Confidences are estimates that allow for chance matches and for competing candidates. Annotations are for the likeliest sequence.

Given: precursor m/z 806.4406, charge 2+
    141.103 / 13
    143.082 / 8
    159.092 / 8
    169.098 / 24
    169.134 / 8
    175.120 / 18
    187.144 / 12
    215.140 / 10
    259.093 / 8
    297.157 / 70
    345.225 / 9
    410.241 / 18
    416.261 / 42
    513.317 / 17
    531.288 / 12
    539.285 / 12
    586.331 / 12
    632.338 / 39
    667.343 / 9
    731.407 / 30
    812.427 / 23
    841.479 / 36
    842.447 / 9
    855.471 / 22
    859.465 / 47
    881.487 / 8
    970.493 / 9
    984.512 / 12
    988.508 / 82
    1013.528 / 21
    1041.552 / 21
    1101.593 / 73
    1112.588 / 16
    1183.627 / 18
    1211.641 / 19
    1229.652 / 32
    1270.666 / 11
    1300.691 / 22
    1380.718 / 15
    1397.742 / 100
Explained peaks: y1 +R at 175.120, y3 +GL at 345.225, y4 +A at 416.261, y5 +D at 531.288, y6 +T at 632.338, y7 +V at 731.407, y8 +Q at 859.465, y9 +E at 988.508, y10 +L at 1101.593, y11 +Q at 1229.652, y12 +A at 1300.691, y13 +P at 1397.742, b2 +LT at 215.140, y8-NH3 at 842.447, y9-H2O at 970.493, y11-H2O at 1211.641, y13-NH3 at 1380.718, a2 at 187.144, int PA-CO at 141.103, int PA at 169.098, int PAQ at 297.157, int PAQL at 410.241, int PAQLE at 539.285, int PAQLEQ at 667.343
Leading candidate: LTPAQLEQVTDAGLR - near certain
Elemental formula: C69H118N20O24; Theoretical neutral mass: 1610.8628 Da; Error: +2.4 ppm; Explained intensity: 74%; Backbone bonds with an ion: 12 of 14; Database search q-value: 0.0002; Organism: Streptomyces rimosus; Precursor neutral mass: 1610.867 Da; Order taken from the database: L1-T2, G13-L14

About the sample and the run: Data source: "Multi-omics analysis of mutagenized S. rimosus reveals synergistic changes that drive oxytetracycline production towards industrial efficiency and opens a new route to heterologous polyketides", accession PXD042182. Sample: Streptomyces rimosus subsp. rimosus. Experimental condition: material: cells. Protein cleavage by trypsin. Run on Q Exactive HF. Where isotope peaks gave a fragment's charge, it was converted to its singly charged m/z.